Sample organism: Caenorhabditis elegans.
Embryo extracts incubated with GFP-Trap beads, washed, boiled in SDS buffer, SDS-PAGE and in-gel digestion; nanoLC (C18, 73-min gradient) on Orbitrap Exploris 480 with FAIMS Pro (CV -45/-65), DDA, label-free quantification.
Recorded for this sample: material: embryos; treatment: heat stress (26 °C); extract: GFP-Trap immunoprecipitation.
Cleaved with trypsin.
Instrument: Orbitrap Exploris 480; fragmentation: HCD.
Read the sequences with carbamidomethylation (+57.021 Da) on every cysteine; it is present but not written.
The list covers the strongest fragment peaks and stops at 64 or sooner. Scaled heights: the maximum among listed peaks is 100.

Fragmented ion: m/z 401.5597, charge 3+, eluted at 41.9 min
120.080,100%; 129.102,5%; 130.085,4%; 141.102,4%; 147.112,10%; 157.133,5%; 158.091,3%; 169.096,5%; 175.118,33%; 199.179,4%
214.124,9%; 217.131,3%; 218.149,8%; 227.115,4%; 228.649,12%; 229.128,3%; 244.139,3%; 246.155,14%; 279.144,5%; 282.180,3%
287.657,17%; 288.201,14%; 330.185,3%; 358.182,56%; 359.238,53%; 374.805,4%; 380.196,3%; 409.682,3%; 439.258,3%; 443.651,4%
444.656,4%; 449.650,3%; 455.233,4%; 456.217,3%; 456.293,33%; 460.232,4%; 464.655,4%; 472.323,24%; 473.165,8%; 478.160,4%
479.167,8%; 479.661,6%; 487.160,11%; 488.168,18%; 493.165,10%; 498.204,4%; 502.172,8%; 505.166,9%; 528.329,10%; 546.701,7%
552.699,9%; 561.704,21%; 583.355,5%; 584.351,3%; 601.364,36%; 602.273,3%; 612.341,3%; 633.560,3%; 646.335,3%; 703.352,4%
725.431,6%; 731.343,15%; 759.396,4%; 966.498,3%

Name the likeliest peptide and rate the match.
SRNPFELLAR
Posterior probability: 99%
Alternative assignments: -

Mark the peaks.
mz,ion
175.118,y1
246.155,y2
359.238,y3
472.323,y4
601.364,y5
244.139,b2
358.182,b3
455.233,b4
731.343,b6
158.091,y1-NH3
229.128,y2-NH3
583.355,y5-H2O
227.115,b2-NH3
330.185,a3
703.352,a6
120.080,imm F